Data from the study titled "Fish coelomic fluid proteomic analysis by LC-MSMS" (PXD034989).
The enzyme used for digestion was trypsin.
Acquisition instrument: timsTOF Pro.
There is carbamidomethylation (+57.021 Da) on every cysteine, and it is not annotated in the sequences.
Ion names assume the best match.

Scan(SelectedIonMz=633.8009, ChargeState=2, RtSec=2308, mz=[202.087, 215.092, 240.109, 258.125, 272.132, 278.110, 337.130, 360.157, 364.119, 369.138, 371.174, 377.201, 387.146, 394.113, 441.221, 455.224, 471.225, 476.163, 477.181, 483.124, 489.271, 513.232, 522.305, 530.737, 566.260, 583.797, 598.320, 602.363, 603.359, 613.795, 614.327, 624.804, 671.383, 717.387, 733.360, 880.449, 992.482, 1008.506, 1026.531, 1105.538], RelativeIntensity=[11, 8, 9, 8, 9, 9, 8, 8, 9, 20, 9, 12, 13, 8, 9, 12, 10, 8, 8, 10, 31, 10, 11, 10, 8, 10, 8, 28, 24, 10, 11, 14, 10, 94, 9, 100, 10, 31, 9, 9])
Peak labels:
880.449	y7
717.387	y6
489.271	y4
1008.506	y8
602.363	y5
369.138	b3-H2O
624.804	precursor-H2O++
387.146	b3
272.132	y2-NH3
Plausible peptides:
#1 EEQYDLSLNR (high)
Modifications: none
Share of listed intensity explained: 53%
Bonds covered: 5 of 9
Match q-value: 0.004
Protein: Beta-mannosidase (manba, A0ABM3DM16)
Residues the ladder does not order: S7-R10